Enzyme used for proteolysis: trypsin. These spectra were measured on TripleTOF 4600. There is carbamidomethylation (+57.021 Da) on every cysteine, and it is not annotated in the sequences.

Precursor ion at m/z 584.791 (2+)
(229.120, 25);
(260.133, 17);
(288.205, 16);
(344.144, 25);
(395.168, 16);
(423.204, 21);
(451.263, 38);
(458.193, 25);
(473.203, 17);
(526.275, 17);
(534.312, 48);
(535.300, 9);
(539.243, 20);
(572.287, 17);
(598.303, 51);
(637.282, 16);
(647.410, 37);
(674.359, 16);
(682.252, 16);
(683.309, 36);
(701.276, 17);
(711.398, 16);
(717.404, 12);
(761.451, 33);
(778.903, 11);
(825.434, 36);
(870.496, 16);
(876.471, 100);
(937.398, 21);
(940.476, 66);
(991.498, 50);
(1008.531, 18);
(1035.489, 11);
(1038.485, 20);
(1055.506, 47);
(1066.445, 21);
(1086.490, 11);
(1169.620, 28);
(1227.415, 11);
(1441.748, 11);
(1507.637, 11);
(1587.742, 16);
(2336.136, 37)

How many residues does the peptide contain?
9 residues in total.

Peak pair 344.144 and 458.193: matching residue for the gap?
Gap of 114.049 observed, consistent with residue mass 114.043 for asparagine (N).

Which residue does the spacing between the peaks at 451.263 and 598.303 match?
Delta = 147.040; match: methionine (M) with oxidation (residue mass 147.035).

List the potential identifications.
LDDNLM[+15.9949]YLR (99%)

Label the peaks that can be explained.
288.205  y2+
451.263  y3+
598.303  y4+
711.398  y5+
825.434  y6+
940.476  y7+
1055.506  y8+
229.120  b2+
344.144  b3+
458.193  b4+
701.276  b6-NH3+

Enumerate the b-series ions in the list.
b2, b3 and b4.

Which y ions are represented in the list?
y2, y3, y4, y5, y6, y7 and y8.

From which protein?
Large ribosomal subunit protein bL19m (XELAEV_18030142mg, A0A974CV22), residues 173 to 181 (shared; other genes: 1).

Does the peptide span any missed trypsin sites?
The peptide contains none.